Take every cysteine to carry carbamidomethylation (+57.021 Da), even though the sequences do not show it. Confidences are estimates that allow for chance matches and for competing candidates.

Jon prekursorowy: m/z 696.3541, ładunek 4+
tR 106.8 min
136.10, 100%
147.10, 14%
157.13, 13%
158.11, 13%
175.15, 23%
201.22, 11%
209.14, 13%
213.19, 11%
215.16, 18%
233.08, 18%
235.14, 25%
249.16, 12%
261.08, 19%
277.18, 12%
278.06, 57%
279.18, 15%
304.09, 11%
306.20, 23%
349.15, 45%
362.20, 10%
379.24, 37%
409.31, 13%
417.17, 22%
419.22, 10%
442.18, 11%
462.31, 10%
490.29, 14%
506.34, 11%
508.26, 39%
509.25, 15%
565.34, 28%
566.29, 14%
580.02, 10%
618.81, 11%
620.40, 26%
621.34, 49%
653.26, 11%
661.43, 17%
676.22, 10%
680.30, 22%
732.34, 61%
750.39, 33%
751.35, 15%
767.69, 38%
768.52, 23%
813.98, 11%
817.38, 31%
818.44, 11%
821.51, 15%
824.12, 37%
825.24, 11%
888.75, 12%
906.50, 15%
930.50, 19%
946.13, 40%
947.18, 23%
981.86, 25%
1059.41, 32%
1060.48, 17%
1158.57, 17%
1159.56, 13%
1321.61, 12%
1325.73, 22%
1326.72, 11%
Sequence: RVYSNFGFGLLAHAIEDAAEIEFGR
Confidence in the match: 99%
Elemental formula: C127H188N34O37 | Explained intensity: 50% | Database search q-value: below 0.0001 | Precursor neutral mass: 2781.387 Da
What each peak is: 136.10: imm Y | 157.13: y1-H2O | 175.15: y1 | 215.16: y2-NH3 | 362.20: y3-NH3 | 379.24: y3 | 419.22: b3 | 490.29: y4-H2O | 506.34: b4 | 508.26: y4 | 509.25: y4 iso1 | 620.40: b5 | 621.34: y5 | 732.34: b13^2+ | 750.39: y6 | 751.35: y6 iso1 | 767.69: b14^2+ | 821.51: y7 or y15^2+ | 824.12: b15^2+ | 888.75: b16^2+ | 906.50: y17^2+ | 946.13: b17^2+ | 981.86: b18^2+ | 1325.73: b12 | 1326.72: b12 iso1

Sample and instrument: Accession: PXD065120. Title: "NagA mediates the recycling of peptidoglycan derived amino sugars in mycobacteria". Material from Mycolicibacterium smegmatis was analysed. Recorded for this sample: material: whole cells; medium: Middlebrook 7H9; time: mid-exponential phase (OD600 0.8); genotype: nagA deletion mutant. The peptides result from digestion with trypsin. The data come from Orbitrap Fusion. Expect fragment mass errors of up to 0.5 m/z.